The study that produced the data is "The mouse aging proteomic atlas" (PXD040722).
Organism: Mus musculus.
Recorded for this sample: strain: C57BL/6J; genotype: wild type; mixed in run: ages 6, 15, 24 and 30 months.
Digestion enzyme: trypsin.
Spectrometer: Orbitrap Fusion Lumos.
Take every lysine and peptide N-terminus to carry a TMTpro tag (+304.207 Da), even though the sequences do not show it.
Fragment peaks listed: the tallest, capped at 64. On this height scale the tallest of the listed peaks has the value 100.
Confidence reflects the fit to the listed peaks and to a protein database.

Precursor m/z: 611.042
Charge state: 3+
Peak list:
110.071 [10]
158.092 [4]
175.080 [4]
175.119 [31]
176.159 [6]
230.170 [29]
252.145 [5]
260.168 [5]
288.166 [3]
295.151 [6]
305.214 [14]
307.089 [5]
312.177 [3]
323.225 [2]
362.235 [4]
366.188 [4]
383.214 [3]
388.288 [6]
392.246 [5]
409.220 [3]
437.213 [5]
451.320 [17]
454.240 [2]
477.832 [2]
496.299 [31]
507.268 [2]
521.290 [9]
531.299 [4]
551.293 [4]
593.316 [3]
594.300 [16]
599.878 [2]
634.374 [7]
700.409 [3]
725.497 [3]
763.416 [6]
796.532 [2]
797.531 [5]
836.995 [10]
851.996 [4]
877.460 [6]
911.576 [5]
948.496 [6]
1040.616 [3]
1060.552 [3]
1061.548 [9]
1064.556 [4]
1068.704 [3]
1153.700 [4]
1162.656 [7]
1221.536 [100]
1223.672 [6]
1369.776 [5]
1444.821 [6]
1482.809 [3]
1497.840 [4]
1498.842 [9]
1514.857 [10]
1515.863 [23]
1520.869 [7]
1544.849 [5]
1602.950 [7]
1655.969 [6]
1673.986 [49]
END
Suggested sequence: SEIENAKK
Estimated probability: 0.90
Chemical formula: C62[13C]21H142N14[15N]6O24 | Backbone bonds with an ion: 7 of 7 | Protein: Keratin, type II cytoskeletal 71 (Krt71, Q9R0H5) | Residues: 361-368 | Species: Mus musculus | Measured neutral mass: 1830.104 Da | Order not shown by the fragments: none
Fragment ions:
| m/z | ion |
|---|---|
| 305.214 | tag ion |
| 392.246 | b1 |
| 451.320 | y1 |
| 477.832 | y3++ |
| 521.290 | b2 |
| 634.374 | b3 |
| 763.416 | b4 |
| 877.460 | b5 |
| 948.496 | b6 |
| 1068.704 | y4 |